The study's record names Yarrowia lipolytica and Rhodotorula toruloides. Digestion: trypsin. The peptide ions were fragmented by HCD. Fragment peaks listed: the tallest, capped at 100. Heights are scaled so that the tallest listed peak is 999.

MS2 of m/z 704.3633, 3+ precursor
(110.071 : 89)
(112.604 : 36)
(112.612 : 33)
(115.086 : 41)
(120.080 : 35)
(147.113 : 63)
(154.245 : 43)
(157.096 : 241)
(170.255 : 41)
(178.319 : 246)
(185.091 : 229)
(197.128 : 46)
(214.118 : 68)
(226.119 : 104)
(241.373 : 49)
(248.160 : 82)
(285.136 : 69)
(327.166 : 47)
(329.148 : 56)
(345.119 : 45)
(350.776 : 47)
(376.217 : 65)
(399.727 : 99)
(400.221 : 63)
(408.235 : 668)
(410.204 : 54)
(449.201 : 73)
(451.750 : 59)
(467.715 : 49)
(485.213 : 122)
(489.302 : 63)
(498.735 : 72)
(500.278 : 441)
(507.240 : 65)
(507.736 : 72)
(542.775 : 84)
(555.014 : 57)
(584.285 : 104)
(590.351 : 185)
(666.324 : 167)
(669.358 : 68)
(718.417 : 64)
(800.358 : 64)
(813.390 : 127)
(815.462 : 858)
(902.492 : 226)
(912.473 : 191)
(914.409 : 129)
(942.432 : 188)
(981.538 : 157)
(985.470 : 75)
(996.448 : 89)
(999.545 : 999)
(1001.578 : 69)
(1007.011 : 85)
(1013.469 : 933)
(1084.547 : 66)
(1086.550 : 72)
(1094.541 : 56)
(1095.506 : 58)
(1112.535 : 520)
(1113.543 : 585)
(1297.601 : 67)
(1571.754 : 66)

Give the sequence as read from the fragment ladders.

Precursor (3+) at m/z 704.3633: neutral mass 2110.068 Da.

y series from the C-terminal end, starting value H2O + H+ (19.018):
y1 147.113: +128.095 = K
y2 248.160: +101.047 = T
y3 376.217: +128.057 = Q
y4 489.302: +113.085 = L/I
y5 590.351: +101.049 = T
y6 718.417: +128.066 = Q
y7 815.462: +97.045 = P
y8 902.492: +87.030 = S
y9 999.545: +97.053 = P
Subtracting the last y ion from MH+: 1111.53 = a gap of unknown composition

b ladder from the N-terminus, baseline proton = 1.007:
b2 214.118: +213.111 = a mass that would fit G + R, or N + V
b3 329.148: +115.030 = D
b? 666.324: +337.176 = a gap of unknown composition
b? 813.390: +147.066 = F
b? 942.432: +129.042 = E
b? 1013.469: +71.037 = A
b? 1112.535: +99.066 = V

Putting the steps together: <gap 213.111>D<gap 337.176>FEAVPSPQTLQTK. This is not a full sequence. L is written for L/I.

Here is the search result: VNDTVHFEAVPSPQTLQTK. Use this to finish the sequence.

VN weighs 213.111, for the gap of 213.111.
TVH weighs 337.175, for the gap of 337.176.
Its calculated mass is 2110.069 Da, and the precursor gives 2110.068.

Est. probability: 0.99
Identified fragments: immonium H (110.071), immonium F (120.080), y1 (147.113), int(PS-CO) (157.096), int(PS) (185.091), int(VP) (197.128), b2 (214.118), int(PQ) (226.119), y2 (248.160), int(HF) (285.136), int(PQT) (327.166), b3 (329.148), y3 (376.217), y7-NH3++ (399.727), y7++ (408.235), int(PSPQ) (410.204), y8++ (451.750), int(HFEA) (485.213), y4 (489.302), y9++ (500.278), b9++ (507.240), y5 (590.351), b6 (666.324), int(PQTLQT) (669.358), y6 (718.417), b7 (813.390), y7 (815.462), y8 (902.492), b8 (942.432), y9-H2O (981.538), a9 (985.470), b9-NH3 (996.448), y9 (999.545), b9 (1013.469), a10 (1084.547), b10-NH3 (1095.506), b10 (1112.535), b10 isotope (1113.543)